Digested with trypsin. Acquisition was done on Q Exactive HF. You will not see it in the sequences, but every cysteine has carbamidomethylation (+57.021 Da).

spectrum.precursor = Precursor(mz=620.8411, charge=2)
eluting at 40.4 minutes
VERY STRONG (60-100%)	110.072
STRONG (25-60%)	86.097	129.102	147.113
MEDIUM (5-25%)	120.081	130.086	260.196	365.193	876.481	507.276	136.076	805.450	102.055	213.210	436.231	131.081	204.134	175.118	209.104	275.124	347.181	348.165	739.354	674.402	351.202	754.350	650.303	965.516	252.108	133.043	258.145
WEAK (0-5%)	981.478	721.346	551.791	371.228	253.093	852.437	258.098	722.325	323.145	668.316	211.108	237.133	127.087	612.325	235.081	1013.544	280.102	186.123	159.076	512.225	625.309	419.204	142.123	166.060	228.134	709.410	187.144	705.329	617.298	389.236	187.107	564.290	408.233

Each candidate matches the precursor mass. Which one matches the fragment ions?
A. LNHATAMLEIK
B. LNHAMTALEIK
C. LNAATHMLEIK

(B)
Looking at matched b and y ions, we get 14 for A, 16 for B and 11 for C.

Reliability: 99%
Annotation: 86.10 (Imm-L/I), 102.06 (Imm-E), 110.07 (Imm-H), 129.10 (y1-18), 130.09 (y1-17), 147.11 (y1), 209.10 (internal-HA), 211.11 (b2-17), 228.13 (b2), 252.11 (internal-NH), 260.20 (y2), 323.15 (internal-NHA), 347.18 (b3-18), 348.17 (b3-17), 365.19 (b3), 371.23 (y3-18), 389.24 (y3), 408.23 (a4), 419.20 (b4-17), 436.23 (b4), 507.28 (y9^2), 564.29 (y10^2), 612.33 (parent-17^2), 650.30 (b6-18), 668.32 (b6), 674.40 (y6), 721.35 (b7-18), 722.33 (b7-17), 739.35 (b7), 805.45 (y7), 852.44 (b8), 876.48 (y8), 981.48 (b9), 1013.54 (y9)